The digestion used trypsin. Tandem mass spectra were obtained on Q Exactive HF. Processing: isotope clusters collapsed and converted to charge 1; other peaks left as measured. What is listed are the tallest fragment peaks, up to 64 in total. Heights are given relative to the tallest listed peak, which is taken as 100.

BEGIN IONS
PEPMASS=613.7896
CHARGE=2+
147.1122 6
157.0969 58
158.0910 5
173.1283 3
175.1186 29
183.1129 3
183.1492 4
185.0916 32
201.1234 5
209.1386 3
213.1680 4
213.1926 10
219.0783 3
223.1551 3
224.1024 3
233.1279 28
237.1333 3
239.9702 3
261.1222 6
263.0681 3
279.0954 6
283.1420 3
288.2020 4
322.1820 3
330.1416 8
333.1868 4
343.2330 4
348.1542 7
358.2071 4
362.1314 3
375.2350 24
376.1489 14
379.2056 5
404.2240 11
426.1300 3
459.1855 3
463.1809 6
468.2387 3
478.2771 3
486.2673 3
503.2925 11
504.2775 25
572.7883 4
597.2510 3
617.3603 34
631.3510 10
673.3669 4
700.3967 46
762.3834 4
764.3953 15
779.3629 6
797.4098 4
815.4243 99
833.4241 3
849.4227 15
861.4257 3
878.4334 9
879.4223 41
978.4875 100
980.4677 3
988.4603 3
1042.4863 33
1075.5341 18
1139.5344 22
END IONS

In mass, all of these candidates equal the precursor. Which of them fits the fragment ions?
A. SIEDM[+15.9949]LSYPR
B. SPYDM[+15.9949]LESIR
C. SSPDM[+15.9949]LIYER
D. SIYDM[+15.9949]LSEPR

Answer: B, SPYDM[+15.9949]LESIR. Matched b and y ions per candidate: 3 for A, 12 for B, 2 for C and 3 for D.

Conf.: 99%
Fragment annotation: 175.1186 y1+ | 288.2020 y2+ | 375.2350 y3+ | 504.2775 y4+ | 617.3603 y5+ | 764.3953 y6+ | 879.4223 y7+ | 1042.4863 y8+ | 1139.5344 y9+ | 185.0916 b2+ | 348.1542 b3+ | 463.1809 b4+ | 158.0910 y1-NH3+ | 358.2071 y3-NH3+ | 486.2673 y4-H2O+ | 700.3967 y6-CH4SO+ | 815.4243 y7-CH4SO+ | 978.4875 y8-CH4SO+ | 1075.5341 y9-CH4SO+ | 330.1416 b3-H2O+ | 988.4603 b9-CH4SO+ | 157.0969 a2+ | 173.1283 internal SI-CO | 183.1129 internal SI-H2O | 201.1234 internal SI | 233.1279 internal PY-CO | 261.1222 internal PY | 263.0681 internal DM[+15.9949] | 279.0954 internal YD | 376.1489 internal PYD | 426.1300 internal YDM[+15.9949]